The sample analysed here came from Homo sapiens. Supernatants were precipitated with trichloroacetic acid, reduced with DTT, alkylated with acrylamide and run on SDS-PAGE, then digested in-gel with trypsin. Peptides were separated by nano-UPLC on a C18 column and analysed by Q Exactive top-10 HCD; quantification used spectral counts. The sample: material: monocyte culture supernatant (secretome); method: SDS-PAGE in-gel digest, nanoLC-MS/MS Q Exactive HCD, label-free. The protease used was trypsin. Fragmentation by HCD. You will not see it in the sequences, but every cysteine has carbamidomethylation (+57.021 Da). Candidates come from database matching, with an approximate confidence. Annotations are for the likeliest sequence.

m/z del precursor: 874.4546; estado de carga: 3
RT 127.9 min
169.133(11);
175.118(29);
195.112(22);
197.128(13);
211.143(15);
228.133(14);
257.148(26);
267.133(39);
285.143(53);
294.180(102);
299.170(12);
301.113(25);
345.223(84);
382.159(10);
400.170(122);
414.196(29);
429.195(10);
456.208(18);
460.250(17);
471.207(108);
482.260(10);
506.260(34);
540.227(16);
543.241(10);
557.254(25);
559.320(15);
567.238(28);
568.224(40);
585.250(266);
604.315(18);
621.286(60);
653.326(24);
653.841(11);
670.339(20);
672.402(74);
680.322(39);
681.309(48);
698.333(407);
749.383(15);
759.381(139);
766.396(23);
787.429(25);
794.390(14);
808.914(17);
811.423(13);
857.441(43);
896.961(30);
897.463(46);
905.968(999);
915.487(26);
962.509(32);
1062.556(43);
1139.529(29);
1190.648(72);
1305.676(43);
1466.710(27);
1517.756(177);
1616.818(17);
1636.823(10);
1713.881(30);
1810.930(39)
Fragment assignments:
- 175.118: y(1)+ +R
- 345.223: y(3)+ +AV
- 460.250: y(4)+ +D
- 559.320: y(5)+ +V
- 672.402: y(6)+ +L
- 787.429: y(7)+ +D
- 915.487: y(8)+ +Q
- 1062.556: y(9)+ +F
- 1190.648: y(10)+ +K
- 1305.676: y(11)+ +D
- 1517.756: y(13)+ +PD
- 759.381: y(13)++
- 1616.818: y(14)+ +V
- 808.914: y(14)++
- 1713.881: y(15)+ +P
- 857.441: y(15)++
- 1810.930: y(16)+ +P
- 905.968: y(16)++
- 962.509: y(17)++ +I
- 285.143: b(2)+ +(ac)-IE
- 400.170: b(3)+ +D
- 471.207: b(4)+ +A
- 585.250: b(5)+ +N
- 698.333: b(6)+ +L
- 811.423: b(7)+ +I
- 896.961: y(16)-H2O++
- 267.133: b(2)-H2O+
- 382.159: b(3)-H2O+
- 567.238: b(5)-H2O+
- 568.224: b(5)-NH3+
- 680.322: b(6)-H2O+
- 681.309: b(6)-NH3+
- 794.390: b(7)-NH3+
- 257.148: a(2)+
- 557.254: a(5)+
- 670.339: a(6)+
- 169.133: PV-CO internal
- 195.112: PP internal
- 197.128: PV internal
- 211.143: IP internal
- 228.133: NL internal
- 294.180: PPV internal
- 299.170: ANL internal
- 301.113: DAN internal
- 414.196: DANL internal
- 456.208: PDDK internal
- 506.260: PPVPD internal
- 621.286: PPVPDD internal
- 897.463: y(16)-H2O++ iso1
Peptide call: (ac)-IEDANLIPPVPDDKFQDLVDAVR
Conf.: confident
Calculated mass: 2620.3384 Da; Mass error: +1.3 ppm; Share of listed intensity explained: 95%; Cleavages seen: 19 of 22; Source protein: Thrombospondin-1 (THBS1, P07996); Protein positions: 61-83; Observed mass: 2620.342 Da; Order taken from the database: I1-E2, P11-D12, A21-V22